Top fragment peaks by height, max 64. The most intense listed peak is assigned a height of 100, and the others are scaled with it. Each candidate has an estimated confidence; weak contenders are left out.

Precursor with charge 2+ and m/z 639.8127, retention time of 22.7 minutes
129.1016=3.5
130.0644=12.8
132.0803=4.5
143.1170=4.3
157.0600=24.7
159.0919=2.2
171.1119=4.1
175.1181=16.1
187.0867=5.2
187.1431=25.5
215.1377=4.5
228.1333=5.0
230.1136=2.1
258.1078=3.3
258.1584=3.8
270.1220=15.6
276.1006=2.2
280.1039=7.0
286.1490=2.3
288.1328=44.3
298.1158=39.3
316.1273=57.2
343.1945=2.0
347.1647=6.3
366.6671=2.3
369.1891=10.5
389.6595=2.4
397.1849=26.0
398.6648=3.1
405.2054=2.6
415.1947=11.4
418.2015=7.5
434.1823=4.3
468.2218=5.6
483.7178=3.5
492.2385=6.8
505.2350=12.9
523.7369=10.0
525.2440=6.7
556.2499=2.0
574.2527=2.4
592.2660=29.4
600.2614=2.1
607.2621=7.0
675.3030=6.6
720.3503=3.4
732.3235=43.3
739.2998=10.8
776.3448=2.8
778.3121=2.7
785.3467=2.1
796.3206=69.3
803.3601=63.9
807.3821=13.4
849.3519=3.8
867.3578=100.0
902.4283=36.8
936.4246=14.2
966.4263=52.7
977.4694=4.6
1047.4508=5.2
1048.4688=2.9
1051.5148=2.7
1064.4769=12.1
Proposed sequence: TLQESLDSTER (0.90)
Mods: none; Chemical formula: C51H87N15O23; Calculated monoisotopic mass: 1277.6099 Da; Protein match: Soluble NSF attachment protein 29 (snap-29, P83351); Location: 46-56; Precursor neutral mass: 1277.611 Da
Annotation:
  175.1181 y1
  187.1431 a2
  215.1377 b2
  286.1490 y2-H2O
  343.1945 b3
  405.2054 y3
  492.2385 y4
  523.7369 y9-H2O++
  607.2621 y5
  720.3503 y6
  807.3821 y7
  936.4246 y8
  1047.4508 y9-NH3
  1064.4769 y9

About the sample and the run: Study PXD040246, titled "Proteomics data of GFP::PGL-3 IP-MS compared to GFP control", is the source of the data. Species of origin: Caenorhabditis elegans. Enzyme: trypsin. Fragment spectra were generated by HCD and measured on Orbitrap Exploris 480.